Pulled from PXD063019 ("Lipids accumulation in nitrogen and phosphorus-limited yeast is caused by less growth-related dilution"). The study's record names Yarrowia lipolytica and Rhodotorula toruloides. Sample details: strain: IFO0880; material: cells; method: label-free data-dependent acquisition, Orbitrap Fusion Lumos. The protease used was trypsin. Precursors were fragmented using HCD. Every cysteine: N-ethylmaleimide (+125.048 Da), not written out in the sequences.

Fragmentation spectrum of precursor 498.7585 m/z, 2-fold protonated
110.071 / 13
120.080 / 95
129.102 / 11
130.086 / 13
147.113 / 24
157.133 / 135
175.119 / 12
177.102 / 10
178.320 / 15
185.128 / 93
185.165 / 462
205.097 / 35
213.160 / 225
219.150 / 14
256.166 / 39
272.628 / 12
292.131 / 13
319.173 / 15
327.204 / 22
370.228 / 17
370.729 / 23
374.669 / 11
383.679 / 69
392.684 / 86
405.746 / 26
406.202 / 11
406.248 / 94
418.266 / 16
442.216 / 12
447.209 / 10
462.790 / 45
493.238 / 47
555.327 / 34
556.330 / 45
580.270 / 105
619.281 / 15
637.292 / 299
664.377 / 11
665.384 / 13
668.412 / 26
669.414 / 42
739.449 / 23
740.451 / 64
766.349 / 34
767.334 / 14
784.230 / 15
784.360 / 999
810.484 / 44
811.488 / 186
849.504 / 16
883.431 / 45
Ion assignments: 175.119: y1 +R, 319.173: y3 +GS, 406.202: y4 +S, 493.238: y5 +S, 580.270: y6 +S, 637.292: y7 +G, 784.360: y8 +F, 392.684: y8++, 883.431: y9 +V, 442.216: y9++, 213.160: b2 +LV, 619.281: y7-H2O, 766.349: y8-H2O, 767.334: y8-NH3, 383.679: y8-H2O++, 185.165: a2, 177.102: internal-FG-CO, 205.097: internal-FG, 292.131: internal-FGS, 120.080: imm. F
Sequence: LVFGSSSGSR
Probability correct: 0.99
Mods: none | Chemical formula: C42H69N13O15 | Theoretical neutral mass: 995.5036 Da | Precursor mass error: -1.2 ppm | Backbone bonds with an ion: 8 of 9 | Measured neutral mass: 995.502 Da | Order not fixed by the main ion series: G8-S9
Probable co-eluting peptide: ALAAIHSAIK (2+), giving 147.113: y1, 185.128: b2, 256.166: b3, 327.204: b4, 418.266: y4, 555.327: y5, 664.377: b7, 668.412: y6, 739.449: y7, 810.484: y8